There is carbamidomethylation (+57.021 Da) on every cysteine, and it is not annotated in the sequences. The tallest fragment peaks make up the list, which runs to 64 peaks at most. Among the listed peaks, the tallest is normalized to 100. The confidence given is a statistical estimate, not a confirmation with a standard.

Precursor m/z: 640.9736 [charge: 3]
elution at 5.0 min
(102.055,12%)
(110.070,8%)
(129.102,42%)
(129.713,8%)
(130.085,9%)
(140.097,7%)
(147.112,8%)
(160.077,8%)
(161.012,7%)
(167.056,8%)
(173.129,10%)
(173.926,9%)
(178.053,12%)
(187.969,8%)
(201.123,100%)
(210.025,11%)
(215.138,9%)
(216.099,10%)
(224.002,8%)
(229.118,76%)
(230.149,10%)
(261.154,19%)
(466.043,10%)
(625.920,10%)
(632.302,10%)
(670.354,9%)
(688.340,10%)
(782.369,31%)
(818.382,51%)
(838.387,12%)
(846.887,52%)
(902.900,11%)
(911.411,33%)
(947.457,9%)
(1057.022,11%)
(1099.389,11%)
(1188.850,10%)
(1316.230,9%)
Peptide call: VEESTTEQAKPTETENK [0.90]
Molecular formula: C78H129N21O35 | Precursor error: +1.5 ppm | Share of listed intensity explained: 68% | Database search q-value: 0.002 | Source protein: Uncharacterized abhydrolase domain-containing protein DDB_G0269086 (DDB_G0269086, Q55EQ3) | Position in protein: 870-886 | Protein's organism: Dictyostelium discoideum
Ions assigned: y1+ (147.112); y2+ (261.154); y7+ (818.382); y12++ (688.340); y14++ (782.369); y15++ (846.887); y16++ (911.411); b2+ (229.118); y1-H2O+ (129.102); y1-NH3+ (130.085); y15-NH3++ (838.387); y16-NH3++ (902.900); a2+ (201.123); immonium E (102.055)

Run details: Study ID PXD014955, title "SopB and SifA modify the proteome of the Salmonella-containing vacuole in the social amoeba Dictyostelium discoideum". Species in the dataset: Dictyostelium discoideum and Salmonella enterica subsp. enterica serovar Typhimurium str. 14028S. Experimental condition: fraction: gel slice 3. Protease used: trypsin. Instrument used: Q Exactive. Fragmentation used: HCD.